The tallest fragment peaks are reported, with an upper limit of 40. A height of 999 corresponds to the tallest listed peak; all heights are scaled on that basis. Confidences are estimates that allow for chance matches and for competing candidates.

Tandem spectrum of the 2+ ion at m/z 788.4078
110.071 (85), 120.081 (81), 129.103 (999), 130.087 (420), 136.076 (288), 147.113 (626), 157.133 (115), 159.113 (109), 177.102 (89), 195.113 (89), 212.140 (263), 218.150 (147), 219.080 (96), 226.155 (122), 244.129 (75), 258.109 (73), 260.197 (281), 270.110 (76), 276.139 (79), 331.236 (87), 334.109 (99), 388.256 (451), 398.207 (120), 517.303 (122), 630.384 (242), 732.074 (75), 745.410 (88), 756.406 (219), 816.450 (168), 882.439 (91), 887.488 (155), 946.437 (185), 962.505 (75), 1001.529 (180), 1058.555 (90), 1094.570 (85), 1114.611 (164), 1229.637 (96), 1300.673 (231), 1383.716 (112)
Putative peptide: KM(+15.99)ADLNAADLEGAIK (confidence 0.99)
PTMs: oxidation on M2 | Precursor mass error: +2.3 ppm | Explained intensity: 78% | Protein: Large ribosomal subunit protein uL11 (rplK, A0A0K2G9T3) | Position in protein: 112-126 | Stretches of unproven order: K1-M2
What each peak is:
110.071 85 unknown
120.081 81 unknown
129.103 999 y1-H2O+
130.087 420 y1-NH3+
136.076 288 unknown
147.113 626 y1+
157.133 115 unknown
159.113 109 unknown
177.102 89 unknown
195.113 89 unknown
212.140 263 b2-CH4SO+
218.150 147 unknown
219.080 96 int M(+15.99)A
226.155 122 unknown
244.129 75 unknown
258.109 73 int AAD
260.197 281 y2+
270.110 76 unknown
276.139 79 b2+
331.236 87 y3+
334.109 99 int M(+15.99)AD
388.256 451 y4+
398.207 120 b4-CH4SO+
517.303 122 y5+
630.384 242 y6+
732.074 75 unknown
745.410 88 y7+
756.406 219 parent-CH4SO++
816.450 168 y8+
882.439 91 b9-CH4SO+
887.488 155 y9+
946.437 185 b9+
962.505 75 unknown
1001.529 180 y10+
1058.555 90 unknown
1094.570 85 unknown
1114.611 164 y11+
1229.637 96 y12+
1300.673 231 y13+
1383.716 112 y14-CH4SO+

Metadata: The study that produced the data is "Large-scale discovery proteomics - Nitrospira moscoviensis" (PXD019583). Species of origin: Nitrospira moscoviensis. Conditions of this sample: strain: M-1; genome: NZ_CP011801.1; material: cells; medium: NOB mineral salts medium with nitrite; setting: membrane bioreactor, steady state; extract: membrane protein fraction (DDM solubilised). Proteolysis was carried out with trypsin. Note that the instrument was Q Exactive.